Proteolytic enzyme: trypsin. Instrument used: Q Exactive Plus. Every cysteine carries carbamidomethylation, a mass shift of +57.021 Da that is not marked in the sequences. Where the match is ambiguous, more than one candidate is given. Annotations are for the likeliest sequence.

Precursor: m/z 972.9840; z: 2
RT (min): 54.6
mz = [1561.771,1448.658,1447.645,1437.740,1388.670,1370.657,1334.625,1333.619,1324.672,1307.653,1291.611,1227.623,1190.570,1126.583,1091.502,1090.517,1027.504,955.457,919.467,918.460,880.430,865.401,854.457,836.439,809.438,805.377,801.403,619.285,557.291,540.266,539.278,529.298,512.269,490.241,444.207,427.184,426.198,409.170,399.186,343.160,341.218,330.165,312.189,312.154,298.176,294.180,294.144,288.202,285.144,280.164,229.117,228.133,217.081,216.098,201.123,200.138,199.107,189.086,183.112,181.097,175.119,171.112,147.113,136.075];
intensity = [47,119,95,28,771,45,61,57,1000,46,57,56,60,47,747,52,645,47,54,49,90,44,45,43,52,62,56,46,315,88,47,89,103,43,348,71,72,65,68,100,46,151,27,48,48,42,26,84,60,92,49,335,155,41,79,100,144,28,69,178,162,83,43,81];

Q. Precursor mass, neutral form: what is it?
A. Computed: 1943.953 Da. Method: (m/z − 1.00728) × 2.

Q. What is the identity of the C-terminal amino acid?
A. It is arginine (R).

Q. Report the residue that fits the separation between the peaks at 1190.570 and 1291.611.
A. gap=101.041; residue=threonine (T); residue mass=101.048

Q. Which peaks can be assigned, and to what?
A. 175.119 [y1], 288.202 [y2], 865.401 [y7], 1091.502 [y9], 1190.570 [y10], 1291.611 [y11], 1388.670 [y12], 217.081 [b2], 330.165 [b3], 444.207 [b4], 557.291 [b5], 854.457 [b8], 801.403 [y7-CH4SO], 1027.504 [y9-CH4SO], 1227.623 [y11-CH4SO], 1324.672 [y12-CH4SO], 1370.657 [y12-H2O], 312.154 [b3-H2O], 426.198 [b4-H2O], 427.184 [b4-NH3], 539.278 [b5-H2O], 540.266 [b5-NH3], 189.086 [a2], 529.298 [a5], 171.112 [internal-PT-CO], 181.097 [internal-PT-H2O], 183.112 [internal-TV-H2O], 199.107 [internal-PT], 200.138 [internal-LN-CO], 201.123 [internal-TV], 228.133 [internal-LN], 229.117 [internal-DL], 280.164 [internal-PTV-H2O], 294.180 [internal-LPT-H2O], 298.176 [internal-PTV], 312.189 [internal-LPT], 341.218 [internal-LNL], 343.160 [internal-DLN]

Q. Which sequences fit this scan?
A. {"TDLNLPTVPETM(+15.99)AEEIR": "99%"}

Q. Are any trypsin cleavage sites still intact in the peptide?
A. None.